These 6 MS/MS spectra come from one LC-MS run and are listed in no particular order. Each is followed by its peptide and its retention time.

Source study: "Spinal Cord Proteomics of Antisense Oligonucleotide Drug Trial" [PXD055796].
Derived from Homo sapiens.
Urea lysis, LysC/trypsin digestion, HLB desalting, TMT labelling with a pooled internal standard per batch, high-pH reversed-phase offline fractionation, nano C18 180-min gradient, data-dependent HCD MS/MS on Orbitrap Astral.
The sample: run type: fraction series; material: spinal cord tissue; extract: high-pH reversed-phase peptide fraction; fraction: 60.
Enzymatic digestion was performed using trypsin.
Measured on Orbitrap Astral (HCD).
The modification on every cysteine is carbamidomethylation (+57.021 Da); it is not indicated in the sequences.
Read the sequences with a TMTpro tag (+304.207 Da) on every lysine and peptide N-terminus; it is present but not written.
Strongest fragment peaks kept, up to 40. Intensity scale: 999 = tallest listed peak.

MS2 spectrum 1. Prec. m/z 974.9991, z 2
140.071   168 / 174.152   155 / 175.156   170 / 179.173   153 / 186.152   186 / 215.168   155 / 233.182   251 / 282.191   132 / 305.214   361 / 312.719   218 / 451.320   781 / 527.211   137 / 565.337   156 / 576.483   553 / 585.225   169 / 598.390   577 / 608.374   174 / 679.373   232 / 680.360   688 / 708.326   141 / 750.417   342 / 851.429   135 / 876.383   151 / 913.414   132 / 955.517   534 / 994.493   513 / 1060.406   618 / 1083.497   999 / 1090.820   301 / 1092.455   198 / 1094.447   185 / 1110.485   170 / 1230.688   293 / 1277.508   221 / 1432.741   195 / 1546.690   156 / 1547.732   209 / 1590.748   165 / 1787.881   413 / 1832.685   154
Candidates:
1. PYNAEDNENFK - secure, 99%
Annotated peaks: {"intact tag": 305.214, "y1": 451.320, "b2": 565.337, "y2": 598.390, "b3": 679.373, "b4": 750.417, "y5": 955.517, "b6": 994.493, "y10": 1547.732}
tR = 4.3 min

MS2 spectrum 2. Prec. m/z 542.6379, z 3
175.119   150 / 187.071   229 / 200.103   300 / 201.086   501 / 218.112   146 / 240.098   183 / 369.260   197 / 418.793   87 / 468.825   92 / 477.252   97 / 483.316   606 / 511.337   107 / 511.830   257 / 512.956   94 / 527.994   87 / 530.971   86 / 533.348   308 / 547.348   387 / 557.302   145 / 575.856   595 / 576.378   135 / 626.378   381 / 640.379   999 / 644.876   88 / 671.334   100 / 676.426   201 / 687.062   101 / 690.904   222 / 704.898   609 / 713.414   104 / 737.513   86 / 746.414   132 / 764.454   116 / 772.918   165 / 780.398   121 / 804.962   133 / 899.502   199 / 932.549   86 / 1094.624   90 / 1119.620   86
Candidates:
1. KVEGAGEEQA - secure, 99%
Annotated peaks: {"EG internal": 187.071, "y2-H2O": 200.103, "y2-NH3": 201.086, "y2": 218.112, "b1 2+": 369.260, "b2 2+": 418.793, "b3 2+": 483.316, "b4 2+": 511.830, "b5 2+": 547.348, "b6 2+": 575.856, "b7 2+": 640.379, "b8 2+": 704.898, "b1": 737.513}
tR = 1.9 min

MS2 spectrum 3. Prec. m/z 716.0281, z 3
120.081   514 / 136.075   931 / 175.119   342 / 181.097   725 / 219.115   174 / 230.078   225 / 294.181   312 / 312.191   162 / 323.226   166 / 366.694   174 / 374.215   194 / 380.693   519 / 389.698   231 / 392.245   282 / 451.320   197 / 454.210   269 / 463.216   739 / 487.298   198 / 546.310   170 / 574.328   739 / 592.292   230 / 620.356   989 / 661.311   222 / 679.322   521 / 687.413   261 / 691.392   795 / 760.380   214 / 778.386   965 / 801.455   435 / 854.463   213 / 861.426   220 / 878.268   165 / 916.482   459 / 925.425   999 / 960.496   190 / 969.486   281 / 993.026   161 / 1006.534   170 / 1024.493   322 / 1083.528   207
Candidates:
1. SIDAYDNFDNISLAQR - secure, 99%
Annotated peaks: {"imm F": 120.081, "imm Y": 136.075, "y1": 175.119, "DN internal": 230.078, "y3": 374.215, "b1": 392.245, "IDAY internal": 463.216, "y4": 487.298, "y5": 574.328, "b3": 620.356, "y6": 687.413, "b4": 691.392, "y7": 801.455, "b5": 854.463, "y8": 916.482, "b6": 969.486, "b7": 1083.528}
tR = 9.7 min

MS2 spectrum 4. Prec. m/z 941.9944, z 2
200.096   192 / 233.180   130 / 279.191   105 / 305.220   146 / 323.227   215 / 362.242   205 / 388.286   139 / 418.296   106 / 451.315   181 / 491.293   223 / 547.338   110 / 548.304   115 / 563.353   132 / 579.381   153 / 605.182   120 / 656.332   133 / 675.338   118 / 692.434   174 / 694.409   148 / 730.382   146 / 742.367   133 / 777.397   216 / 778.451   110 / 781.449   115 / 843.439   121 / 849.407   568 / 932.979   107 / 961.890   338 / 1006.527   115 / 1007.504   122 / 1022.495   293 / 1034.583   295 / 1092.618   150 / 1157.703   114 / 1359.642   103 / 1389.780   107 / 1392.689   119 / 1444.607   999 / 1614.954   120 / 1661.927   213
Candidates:
1. WEGGDPGVSN(+0.98)QK - secure, 98%
Annotated peaks: {"y1": 451.315, "b1": 491.293, "y2": 579.381, "y3": 694.409, "y4": 781.449, "b5": 849.407, "precursor-H2O 2+": 932.979, "y7": 1034.583, "y11": 1392.689}
tR = 4.5 min

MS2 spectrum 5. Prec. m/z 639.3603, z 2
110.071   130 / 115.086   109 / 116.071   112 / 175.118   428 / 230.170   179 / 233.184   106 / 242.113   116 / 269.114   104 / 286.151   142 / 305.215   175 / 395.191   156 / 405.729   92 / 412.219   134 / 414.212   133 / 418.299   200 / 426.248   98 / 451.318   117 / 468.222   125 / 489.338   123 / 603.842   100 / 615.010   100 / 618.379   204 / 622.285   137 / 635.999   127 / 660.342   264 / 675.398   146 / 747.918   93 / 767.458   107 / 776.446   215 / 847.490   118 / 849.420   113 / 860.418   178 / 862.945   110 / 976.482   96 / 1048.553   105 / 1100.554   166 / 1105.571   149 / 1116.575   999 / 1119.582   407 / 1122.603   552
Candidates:
1. LAEGTAQQR - secure, 99%
Annotated peaks: {"y1": 175.118, "y2-NH3": 286.151, "intact tag": 305.215, "y7 2+": 395.191, "y3-NH3": 414.212, "b1": 418.299, "b2": 489.338, "b3": 618.379, "y6": 660.342, "b4": 675.398, "b5": 776.446, "b6": 847.490, "y8": 860.418}
tR = 1.7 min

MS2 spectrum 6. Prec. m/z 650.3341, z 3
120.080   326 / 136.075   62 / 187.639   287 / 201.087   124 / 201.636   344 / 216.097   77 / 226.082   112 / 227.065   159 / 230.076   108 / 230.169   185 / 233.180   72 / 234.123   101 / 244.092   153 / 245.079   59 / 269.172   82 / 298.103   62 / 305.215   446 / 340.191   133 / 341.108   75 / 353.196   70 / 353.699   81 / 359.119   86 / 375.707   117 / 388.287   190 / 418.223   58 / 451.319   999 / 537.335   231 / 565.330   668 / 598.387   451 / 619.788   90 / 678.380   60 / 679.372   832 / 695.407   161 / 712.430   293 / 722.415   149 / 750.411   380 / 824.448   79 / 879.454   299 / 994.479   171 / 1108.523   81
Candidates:
1. PYNAEDNENFK - secure, 99%
Annotated peaks: {"imm F": 120.080, "imm Y": 136.075, "AE internal": 201.087, "NE-CO internal": 216.097, "NE-H2O internal": 226.082, "ED-H2O internal": 227.065, "DN internal": 230.076, "NE internal": 244.092, "ED internal": 245.079, "intact tag": 305.215, "EDN-H2O internal": 341.108, "EDN internal": 359.119, "y1": 451.319, "a2": 537.335, "b2": 565.330, "y2": 598.387, "b3": 679.372, "y3-NH3": 695.407, "y3": 712.430, "a4": 722.415, "b4": 750.411, "y4-NH3": 824.448, "b5": 879.454, "b6": 994.479, "b7": 1108.523}
tR = 4.3 min